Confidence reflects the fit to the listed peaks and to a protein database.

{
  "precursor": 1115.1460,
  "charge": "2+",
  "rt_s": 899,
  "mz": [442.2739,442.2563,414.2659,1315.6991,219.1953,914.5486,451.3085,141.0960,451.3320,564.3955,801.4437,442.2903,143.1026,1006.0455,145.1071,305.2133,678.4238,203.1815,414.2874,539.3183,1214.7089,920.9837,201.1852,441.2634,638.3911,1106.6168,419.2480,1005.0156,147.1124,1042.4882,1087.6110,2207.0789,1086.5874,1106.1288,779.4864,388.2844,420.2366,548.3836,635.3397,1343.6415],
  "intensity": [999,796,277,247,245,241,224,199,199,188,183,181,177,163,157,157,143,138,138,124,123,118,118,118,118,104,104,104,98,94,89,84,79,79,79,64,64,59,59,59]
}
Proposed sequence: [iTRAQ8plex]-HPVYITQGSYTNIK[iTRAQ8plex]
Probability correct: 0.99
Modifications: an iTRAQ 8-plex tag on the N-terminus and an iTRAQ 8-plex tag on K14
Formula: C88[13C]14H161N25[15N]2O28
Bond coverage: 9 of 13
From protein: 2-C-methyl-D-erythritol 4-phosphate cytidylyltransferase, chloroplastic (Ahy_B01g056256, A0A445AYE6)
Residues whose order the peaks leave open: T6-Q7, G8-Y10, T11-N12
Fragment ions: a1 414.2659, b1 442.2739, y1 451.3085, b2 539.3183, y2 564.3955, b9-H2O^2+ 635.3397, b3 638.3911, y4 779.4864, b4 801.4437, b5 914.5486, y7 1086.5874, parent-H2O^2+ 1106.1288, parent-NH3^2+ 1106.6168, y9 1315.6991

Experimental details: The biological material was derived from Arachis hypogaea. Conditions of this sample: run type: fraction series; material: shell; extract: high-pH reversed-phase peptide fraction; itraq channels: mixed treatment conditions. Proteolytic enzyme: trypsin. Analysis was carried out on TripleTOF 5600.